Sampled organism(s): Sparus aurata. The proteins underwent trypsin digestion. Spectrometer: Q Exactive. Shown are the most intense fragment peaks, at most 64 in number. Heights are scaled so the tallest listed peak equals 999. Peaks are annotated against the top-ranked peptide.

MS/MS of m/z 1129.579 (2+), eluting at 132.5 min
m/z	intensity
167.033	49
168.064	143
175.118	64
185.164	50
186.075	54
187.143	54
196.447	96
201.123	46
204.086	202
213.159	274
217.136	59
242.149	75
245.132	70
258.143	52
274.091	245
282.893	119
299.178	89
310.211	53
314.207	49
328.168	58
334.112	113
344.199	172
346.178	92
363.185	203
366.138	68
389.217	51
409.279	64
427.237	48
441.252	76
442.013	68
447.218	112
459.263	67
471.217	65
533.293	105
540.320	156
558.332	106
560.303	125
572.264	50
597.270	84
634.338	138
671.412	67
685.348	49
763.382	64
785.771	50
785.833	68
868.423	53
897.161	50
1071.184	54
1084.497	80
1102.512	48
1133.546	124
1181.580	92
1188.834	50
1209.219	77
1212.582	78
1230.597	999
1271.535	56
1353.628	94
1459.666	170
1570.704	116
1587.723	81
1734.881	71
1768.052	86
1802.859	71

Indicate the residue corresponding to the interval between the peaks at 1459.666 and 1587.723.
Spacing 128.057 -> glutamine (Q), residue mass 128.059.

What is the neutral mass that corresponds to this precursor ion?
2257.143 Da; that is (m/z − 1.00728) times 2.

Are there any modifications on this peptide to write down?
Yes, it has carbamidomethylation on C12.

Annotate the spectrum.
363.185	y3
533.293	y5
634.338	y6
763.382	y7
1133.546	y10
1230.597	y11
1459.666	y13
1587.723	y14
213.159	b2
344.199	b3
558.332	b5
671.412	b6
1212.582	y11-H2O
1570.704	y14-NH3
540.320	b5-H2O
185.164	a2
217.136	int(LM-CO)
242.149	int(LQ)
245.132	int(LM)
328.168	int(MLT-H2O)
346.178	int(MLT)
459.263	int(LMLT)
471.217	int(LQND)
597.270	int(PPC[+57.0215]LE)

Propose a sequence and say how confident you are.
VLMLTLQNDPPC[+57.0215]LETGITDK, probability 99%

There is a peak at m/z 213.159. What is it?
That peak, m/z 213.159, is b2: the first 2 residues (VL), charge 1+.

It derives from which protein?
non-specific serine/threonine protein kinase (oxsr1, A0A671YA20), residues 247 to 266.

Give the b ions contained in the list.
b2, b3, b5 and b6.

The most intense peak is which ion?
The ion at m/z 1230.597 is y11, corresponding to the last 11 residues (PPCLETGITDK), charge 1+.